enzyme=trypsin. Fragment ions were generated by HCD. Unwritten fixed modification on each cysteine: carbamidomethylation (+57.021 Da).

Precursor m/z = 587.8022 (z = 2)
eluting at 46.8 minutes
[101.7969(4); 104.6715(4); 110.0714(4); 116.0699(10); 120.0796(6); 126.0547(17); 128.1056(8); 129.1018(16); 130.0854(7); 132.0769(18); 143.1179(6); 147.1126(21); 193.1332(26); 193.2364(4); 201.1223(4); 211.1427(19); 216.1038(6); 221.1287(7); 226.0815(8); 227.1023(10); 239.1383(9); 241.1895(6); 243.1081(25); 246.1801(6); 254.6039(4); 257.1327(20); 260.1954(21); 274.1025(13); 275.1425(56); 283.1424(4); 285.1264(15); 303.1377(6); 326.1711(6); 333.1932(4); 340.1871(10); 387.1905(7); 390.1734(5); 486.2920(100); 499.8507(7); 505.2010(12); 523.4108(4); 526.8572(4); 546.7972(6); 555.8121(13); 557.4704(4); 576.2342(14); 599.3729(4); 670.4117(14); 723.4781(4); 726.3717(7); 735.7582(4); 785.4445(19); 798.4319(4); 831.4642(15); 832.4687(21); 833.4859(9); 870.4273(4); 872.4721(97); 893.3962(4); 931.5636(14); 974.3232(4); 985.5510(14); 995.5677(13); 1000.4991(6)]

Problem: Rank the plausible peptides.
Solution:
1) [Acetyl]-M[Oxidation]ISDAIPELK - 99%

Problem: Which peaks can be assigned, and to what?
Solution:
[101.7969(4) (?); 104.6715(4) (?); 110.0714(4) (?); 116.0699(10) (?); 120.0796(6) (?); 126.0547(17) (?); 128.1056(8) (?); 129.1018(16) (y1-18); 130.0854(7) (y1-17); 132.0769(18) (?); 143.1179(6) (?); 147.1126(21) (y1); 193.1332(26) (?); 193.2364(4) (?); 201.1223(4) (internal IS); 211.1427(19) (internal IP); 216.1038(6) (?); 221.1287(7) (?); 226.0815(8) (?); 227.1023(10) (internal PE); 239.1383(9) (b2-64); 241.1895(6) (?); 243.1081(25) (?); 246.1801(6) (?); 254.6039(4) (?); 257.1327(20) (?); 260.1954(21) (y2); 274.1025(13) (internal SDA); 275.1425(56) (a2); 283.1424(4) (?); 285.1264(15) (b2-18); 303.1377(6) (b2); 326.1711(6) (b3-64); 333.1932(4) (?); 340.1871(10) (internal IPE); 387.1905(7) (internal ISDA); 390.1734(5) (b3); 486.2920(100) (y4); 499.8507(7) (?); 505.2010(12) (b4); 523.4108(4) (?); 526.8572(4) (?); 546.7972(6) (?); 555.8121(13) (?); 557.4704(4) (?); 576.2342(14) (b5); 599.3729(4) (y5); 670.4117(14) (y6); 723.4781(4) (?); 726.3717(7) (?); 735.7582(4) (?); 785.4445(19) (y7); 798.4319(4) (?); 831.4642(15) (?); 832.4687(21) (?); 833.4859(9) (?); 870.4273(4) (?); 872.4721(97) (y8); 893.3962(4) (?); 931.5636(14) (?); 974.3232(4) (?); 985.5510(14) (y9); 995.5677(13) (?); 1000.4991(6) (?)]

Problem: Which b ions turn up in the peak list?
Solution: b2, b3, b4 and b5.

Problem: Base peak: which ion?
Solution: The peak at m/z 486.2920 is y4: the last 4 residues (PELK), charge 1+.